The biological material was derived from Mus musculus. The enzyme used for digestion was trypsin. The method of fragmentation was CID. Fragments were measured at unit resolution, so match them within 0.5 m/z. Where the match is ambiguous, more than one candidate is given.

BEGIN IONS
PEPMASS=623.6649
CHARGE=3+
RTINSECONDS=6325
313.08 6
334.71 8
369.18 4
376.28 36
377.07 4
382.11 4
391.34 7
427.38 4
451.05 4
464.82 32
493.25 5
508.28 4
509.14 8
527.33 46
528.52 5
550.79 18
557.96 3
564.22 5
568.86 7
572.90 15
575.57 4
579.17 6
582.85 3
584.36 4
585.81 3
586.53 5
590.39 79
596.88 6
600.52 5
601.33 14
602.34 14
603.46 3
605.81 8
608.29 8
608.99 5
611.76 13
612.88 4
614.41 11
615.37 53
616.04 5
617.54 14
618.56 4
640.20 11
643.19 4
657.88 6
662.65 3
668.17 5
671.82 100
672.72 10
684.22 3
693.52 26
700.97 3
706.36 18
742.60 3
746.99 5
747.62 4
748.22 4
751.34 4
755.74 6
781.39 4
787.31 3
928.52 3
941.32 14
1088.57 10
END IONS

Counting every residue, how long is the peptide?
A total of 12 residues.

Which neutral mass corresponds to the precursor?
1867.973 Da, from (m/z − 1.00728) × 3.

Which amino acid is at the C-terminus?
Lysine, i.e. K.

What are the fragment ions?
376.28	y(1)+ +K[TMT6plex]
527.33	y(2)+ +C[Trioxidation]
640.20	y(3)+ +L
941.32	y(6)+ +GDE
1088.57	y(7)+ +F
601.33	y(8)++ +L
781.39	b(5)+
928.52	b(6)+ +F
464.82	b(6)++
493.25	b(7)++ +G
550.79	b(8)++ +D
615.37	b(9)++ +E
671.82	b(10)++ +L
747.62	b(11)++ +C[Trioxidation]
509.14	y(2)-H2O+
528.52	y(2)+ isotope

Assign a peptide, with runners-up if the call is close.
[TMT6plex]-SLHTLFGDELC[Trioxidation]K[TMT6plex], probability 0.90

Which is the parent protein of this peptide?
Albumin (ALB, P02769, Bos taurus), residues 89 to 100.

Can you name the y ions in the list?
y1, y2, y3, y6, y7 and y8.